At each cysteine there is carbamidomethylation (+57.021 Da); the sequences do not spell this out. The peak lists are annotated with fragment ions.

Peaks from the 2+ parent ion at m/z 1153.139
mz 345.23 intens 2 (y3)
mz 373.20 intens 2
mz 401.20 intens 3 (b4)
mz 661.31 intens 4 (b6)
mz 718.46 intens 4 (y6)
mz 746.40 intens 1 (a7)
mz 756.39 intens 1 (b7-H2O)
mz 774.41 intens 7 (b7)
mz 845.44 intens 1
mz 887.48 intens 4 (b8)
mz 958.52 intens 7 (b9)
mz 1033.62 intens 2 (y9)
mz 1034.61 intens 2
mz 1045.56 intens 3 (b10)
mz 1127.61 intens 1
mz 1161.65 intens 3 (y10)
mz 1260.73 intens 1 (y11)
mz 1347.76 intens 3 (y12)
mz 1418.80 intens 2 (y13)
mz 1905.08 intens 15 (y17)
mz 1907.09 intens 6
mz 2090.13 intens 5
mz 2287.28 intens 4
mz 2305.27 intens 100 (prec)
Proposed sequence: ITGEPYLLASVQSEVFLLGLR
Reliability: confident
Alternative assignments: none found
Modified residues: none
Calculated mass: 2304.2729 Da
Explained intensity: 89%

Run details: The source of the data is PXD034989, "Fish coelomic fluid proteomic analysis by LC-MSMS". Cleavage enzyme: trypsin. Mass spectrometer used: timsTOF Pro.